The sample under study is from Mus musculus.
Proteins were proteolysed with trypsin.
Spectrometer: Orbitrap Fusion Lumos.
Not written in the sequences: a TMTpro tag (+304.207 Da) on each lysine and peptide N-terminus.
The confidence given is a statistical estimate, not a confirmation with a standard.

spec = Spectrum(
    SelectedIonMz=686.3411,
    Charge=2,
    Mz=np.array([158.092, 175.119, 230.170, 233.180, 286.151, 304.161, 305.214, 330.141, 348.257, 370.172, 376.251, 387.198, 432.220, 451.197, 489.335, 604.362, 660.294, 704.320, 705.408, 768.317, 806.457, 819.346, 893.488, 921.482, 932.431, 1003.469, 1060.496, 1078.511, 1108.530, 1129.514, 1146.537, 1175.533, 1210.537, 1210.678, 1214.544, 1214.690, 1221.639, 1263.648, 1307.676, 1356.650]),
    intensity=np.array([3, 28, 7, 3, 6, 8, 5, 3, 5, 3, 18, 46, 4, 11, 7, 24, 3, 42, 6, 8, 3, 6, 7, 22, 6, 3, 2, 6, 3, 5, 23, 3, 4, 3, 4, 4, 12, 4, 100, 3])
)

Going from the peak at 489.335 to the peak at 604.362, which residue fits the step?
With a residue mass of 115.027, aspartate (D) matches the gap of 115.027.

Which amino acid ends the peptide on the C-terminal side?
That is arginine (R).

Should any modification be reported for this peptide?
Yes, it is modified: oxidation on M7.

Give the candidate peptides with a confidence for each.
ALDTTDM[Oxidation]ER
Chance of being right: 99%

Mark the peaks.
158.092 -> y_1-NH3, 175.119 -> y_1, 286.151 -> y_2-H2O, 304.161 -> y_2, 305.214 -> tag ion, 348.257 -> a_1, 376.251 -> b_1, 387.198 -> y_3-CH4SO, 451.197 -> y_3, 489.335 -> b_2, 604.362 -> b_3, 704.320 -> y_6-CH4SO, 705.408 -> b_4, 768.317 -> y_6, 806.457 -> b_5, 819.346 -> y_7-CH4SO, 893.488 -> a_6, 921.482 -> b_6, 932.431 -> y_8-CH4SO

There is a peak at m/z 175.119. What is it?
m/z 175.119 is identified as y_1, representing the last residue (R), charge 1+.